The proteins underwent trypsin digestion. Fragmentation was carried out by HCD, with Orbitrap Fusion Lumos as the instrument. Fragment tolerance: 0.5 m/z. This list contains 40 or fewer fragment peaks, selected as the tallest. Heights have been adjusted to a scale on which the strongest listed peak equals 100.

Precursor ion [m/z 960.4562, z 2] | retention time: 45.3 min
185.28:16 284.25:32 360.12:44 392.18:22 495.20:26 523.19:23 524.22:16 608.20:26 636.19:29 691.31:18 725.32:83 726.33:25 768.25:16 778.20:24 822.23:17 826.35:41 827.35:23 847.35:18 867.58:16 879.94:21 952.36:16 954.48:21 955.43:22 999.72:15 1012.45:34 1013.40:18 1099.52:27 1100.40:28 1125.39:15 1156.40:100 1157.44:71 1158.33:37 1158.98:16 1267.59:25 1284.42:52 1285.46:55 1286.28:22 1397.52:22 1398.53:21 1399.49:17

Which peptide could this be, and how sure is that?
MLDYLQGSGETPQTDVR[+10.0083] [99%]

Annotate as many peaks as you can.
284.25  y2
725.32  y6
826.35  y7
955.43  y8
1012.45  y9
1099.52  y10
1156.40  y11
1284.42  y12
1397.52  y13
360.12  b3
523.19  b4
636.19  b5
1267.59  y12-NH3
495.20  a4
608.20  a5
952.36  precursor-NH3++
726.33  y6 13C
827.35  y7 13C
1013.40  y9 13C
1157.44  y11 13C
1398.53  y13 13C

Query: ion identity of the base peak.
The annotation at m/z 1156.40 is y11, which stands for the last 11 residues (GSGETPQTDVR), charge 1+.

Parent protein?
Neutral alpha-glucosidase AB (GANAB, P79403), residues 338 to 354 (shared; other genes: 4).

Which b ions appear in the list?
b3, b4 and b5.